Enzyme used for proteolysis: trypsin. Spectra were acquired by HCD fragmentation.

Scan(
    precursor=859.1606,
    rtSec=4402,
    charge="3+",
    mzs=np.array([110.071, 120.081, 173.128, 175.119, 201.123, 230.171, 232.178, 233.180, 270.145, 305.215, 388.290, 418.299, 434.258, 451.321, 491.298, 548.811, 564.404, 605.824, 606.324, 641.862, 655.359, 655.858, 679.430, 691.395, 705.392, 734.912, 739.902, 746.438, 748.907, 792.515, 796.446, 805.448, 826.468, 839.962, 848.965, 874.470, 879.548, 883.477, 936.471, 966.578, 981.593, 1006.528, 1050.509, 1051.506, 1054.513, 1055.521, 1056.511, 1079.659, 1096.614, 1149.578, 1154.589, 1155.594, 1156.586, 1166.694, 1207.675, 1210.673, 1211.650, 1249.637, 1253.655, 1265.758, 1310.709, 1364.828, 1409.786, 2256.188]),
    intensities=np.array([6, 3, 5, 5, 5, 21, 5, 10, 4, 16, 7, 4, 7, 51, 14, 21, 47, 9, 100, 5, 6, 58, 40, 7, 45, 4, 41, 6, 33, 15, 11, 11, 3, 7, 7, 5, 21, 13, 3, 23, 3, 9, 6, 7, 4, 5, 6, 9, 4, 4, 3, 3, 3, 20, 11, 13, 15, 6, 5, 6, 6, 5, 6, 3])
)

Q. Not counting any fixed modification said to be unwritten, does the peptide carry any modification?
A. Yes; a TMTpro tag on the N-terminus, a TMTpro tag on K2 and a TMTpro tag on K15.

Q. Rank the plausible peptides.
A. (+304.21)-EK(+304.21)DDDVVSLSSLDLK(+304.21) - confident, 99%

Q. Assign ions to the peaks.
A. SL-CO internal at 173.128; SL internal at 201.123; tag ion at 305.215; b1+ at 434.258; y1+ at 451.321; b3++ at 491.298; b4++ at 548.811; y2+ at 564.404; b5++ at 606.324; b6++ at 655.858; y3+ at 679.430; b7++ at 705.392; b8-H2O++ at 739.902; b8++ at 748.907; y4+ at 792.515; b9-H2O++ at 796.446; b9++ at 805.448; b10-H2O++ at 839.962; b10++ at 848.965; y5+ at 879.548; b11-H2O++ at 883.477; y6+ at 966.578; b3+ at 981.593; b13++ at 1006.528; y7+ at 1079.659; b4+ at 1096.614; y8+ at 1166.694; b5+ at 1211.650; y9+ at 1265.758; b6+ at 1310.709; y10+ at 1364.828; b7+ at 1409.786

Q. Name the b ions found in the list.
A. b1, b3, b4, b5, b6, b7, b8, b9, b10 and b13.